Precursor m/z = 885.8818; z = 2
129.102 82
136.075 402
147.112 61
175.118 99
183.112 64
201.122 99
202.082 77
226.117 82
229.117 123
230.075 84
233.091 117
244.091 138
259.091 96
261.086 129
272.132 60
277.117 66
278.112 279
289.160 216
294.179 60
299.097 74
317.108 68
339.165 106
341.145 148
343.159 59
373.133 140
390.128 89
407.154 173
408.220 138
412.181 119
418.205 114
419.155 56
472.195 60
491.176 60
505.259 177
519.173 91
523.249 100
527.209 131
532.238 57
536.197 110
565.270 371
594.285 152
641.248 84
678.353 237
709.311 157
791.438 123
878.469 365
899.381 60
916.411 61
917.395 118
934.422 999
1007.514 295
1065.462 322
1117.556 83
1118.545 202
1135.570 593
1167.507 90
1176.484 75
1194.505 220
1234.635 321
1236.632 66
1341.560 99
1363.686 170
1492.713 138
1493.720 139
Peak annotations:
y1: 147.11
y2: 294.18
y3: 408.22
y4: 523.25
y5: 594.29
y6: 709.31
y8: 934.42
y9: 1065.46
y10: 1194.51
y11: 1341.56
b2: 229.12
b3: 343.16
y1-H2O: 129.10
y8-H2O: 916.41
y8-NH3: 917.40
y10-H2O: 1176.48
b4-H2O: 412.18
a2: 201.12
int DNS-H2O: 299.10
int DNS: 317.11
int PQD: 341.15
int PQDAD: 527.21
int PQDADN: 641.25
Interpretation: LDNSFEMPQDADNFK
Conf.: 0.99
Chemical formula: C76H111N19O28S; Precursor mass error: -4.3 ppm; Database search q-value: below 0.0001; Stretches of unproven order: L1-D2, P8-Q9
Probably co-isolated: YNEEVQESLIFENR/2 at m/z 885.42, with y1 175.12, b2 278.11, y2 289.16, b3 407.15, y3 418.21, b4 536.20, y4 565.27, y5 678.35, y6 791.44, y7 878.47, y8 1007.51, y9 1135.57, y10 1234.64, y12 1492.71

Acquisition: The sample was sourced from Mytilus edulis. Sample details: material: digestive gland mitochondria; extract: phosphoprotein enrichment; treatment: hypoxia-reoxygenation (10 min anoxia, 15 min reoxygenation). Peptides were produced with trypsin as the protease. MS instrument: Q Exactive.